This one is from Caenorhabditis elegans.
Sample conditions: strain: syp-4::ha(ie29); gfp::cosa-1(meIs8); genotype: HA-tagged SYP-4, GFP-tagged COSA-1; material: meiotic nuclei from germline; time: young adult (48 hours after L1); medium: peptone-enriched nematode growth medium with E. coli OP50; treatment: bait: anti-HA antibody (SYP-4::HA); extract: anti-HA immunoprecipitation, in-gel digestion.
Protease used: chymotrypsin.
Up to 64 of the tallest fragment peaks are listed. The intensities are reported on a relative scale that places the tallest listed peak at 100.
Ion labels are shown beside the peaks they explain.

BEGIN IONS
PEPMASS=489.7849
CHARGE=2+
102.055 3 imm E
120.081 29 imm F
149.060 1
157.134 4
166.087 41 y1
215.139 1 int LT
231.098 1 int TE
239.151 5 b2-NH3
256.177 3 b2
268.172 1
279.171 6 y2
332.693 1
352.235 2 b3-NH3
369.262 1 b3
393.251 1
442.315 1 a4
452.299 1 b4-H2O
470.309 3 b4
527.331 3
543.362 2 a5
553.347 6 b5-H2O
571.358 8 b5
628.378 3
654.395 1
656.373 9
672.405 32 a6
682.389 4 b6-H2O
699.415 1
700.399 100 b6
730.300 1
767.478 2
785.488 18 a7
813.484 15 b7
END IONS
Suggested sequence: VRLTTELF
Confidence: secure
Modifications: none | Precursor error: +0.7 ppm | Bond coverage: 6 of 7 | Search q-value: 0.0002 | Protein: Probable U2 small nuclear ribonucleoprotein A' (mog-2, Q9BLB6)